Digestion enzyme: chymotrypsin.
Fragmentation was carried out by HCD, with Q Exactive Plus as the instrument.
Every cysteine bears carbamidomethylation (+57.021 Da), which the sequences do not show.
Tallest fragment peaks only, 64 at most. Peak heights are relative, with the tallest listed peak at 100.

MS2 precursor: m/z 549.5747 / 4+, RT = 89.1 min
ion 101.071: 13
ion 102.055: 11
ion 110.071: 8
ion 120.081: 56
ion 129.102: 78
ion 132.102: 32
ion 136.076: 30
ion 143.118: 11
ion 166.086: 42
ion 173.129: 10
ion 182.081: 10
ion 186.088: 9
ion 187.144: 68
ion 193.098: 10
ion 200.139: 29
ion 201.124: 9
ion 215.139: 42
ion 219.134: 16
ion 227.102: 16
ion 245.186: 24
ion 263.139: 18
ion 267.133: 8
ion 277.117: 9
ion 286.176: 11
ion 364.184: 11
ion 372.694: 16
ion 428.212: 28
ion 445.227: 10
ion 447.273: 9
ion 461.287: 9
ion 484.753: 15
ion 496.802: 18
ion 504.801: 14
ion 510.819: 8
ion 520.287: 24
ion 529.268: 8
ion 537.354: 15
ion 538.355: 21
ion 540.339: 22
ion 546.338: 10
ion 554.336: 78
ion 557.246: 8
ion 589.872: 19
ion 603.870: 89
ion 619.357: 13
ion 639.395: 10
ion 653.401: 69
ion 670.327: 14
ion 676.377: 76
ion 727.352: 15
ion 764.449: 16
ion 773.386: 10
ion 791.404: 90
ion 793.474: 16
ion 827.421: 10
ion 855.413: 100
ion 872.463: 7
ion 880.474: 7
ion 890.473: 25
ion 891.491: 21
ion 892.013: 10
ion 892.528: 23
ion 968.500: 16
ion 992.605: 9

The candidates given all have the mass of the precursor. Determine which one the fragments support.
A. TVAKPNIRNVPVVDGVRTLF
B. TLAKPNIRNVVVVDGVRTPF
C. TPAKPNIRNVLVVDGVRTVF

B fits best. The b and y ions that match come to 2 for A, 14 for B and 1 for C.

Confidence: 90%
Peak identities: 791.404 -> y7; 603.870 -> b11++; 554.336 -> b10++; 676.377 -> y6; 653.401 -> b12++; 187.144 -> a2; 120.081 -> Imm-F; 215.139 -> b2; 166.086 -> y1; 200.139 -> AK internal; 890.473 -> y8; 520.287 -> y4; 263.139 -> y2; 504.801 -> b9++; 619.357 -> y5; 286.176 -> b3; 364.184 -> y3; 872.463 -> y8-H2O